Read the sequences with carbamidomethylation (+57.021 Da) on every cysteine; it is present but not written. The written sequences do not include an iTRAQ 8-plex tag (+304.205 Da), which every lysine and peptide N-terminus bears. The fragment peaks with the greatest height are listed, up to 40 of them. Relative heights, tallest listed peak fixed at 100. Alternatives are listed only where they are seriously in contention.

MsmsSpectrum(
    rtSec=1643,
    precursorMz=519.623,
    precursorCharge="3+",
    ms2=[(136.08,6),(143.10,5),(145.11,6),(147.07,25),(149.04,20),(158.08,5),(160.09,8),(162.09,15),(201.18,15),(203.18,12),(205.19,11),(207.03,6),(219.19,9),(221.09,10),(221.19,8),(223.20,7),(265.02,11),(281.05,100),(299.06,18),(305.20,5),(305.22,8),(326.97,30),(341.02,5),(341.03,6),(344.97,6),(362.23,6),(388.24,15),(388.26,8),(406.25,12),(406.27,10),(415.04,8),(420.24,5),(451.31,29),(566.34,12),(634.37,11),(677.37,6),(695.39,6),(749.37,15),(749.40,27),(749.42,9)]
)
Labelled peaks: b1 (406.27), y1 (451.31), y2 (566.34), b3 (634.37), y3-18 (677.37), y3 (695.39), b4 (749.40)
Top candidate: TIDDLEDK
Certainty: 0.99
Mods: only the fixed ones; Matched intensity: 19%; Bond coverage: 6 of 7; Source protein: Tropomyosin 3 (TPM3, A0ABI7ZJ59); Position in protein: 253-260; Neutral mass: 1555.847 Da

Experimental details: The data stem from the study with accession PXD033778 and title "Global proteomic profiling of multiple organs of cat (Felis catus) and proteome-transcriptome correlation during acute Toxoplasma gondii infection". Biological source: Felis catus. Sample conditions: time: 7 days post-infection. Peptides were generated by digestion with trypsin. Instrument for these spectra: TripleTOF 5600.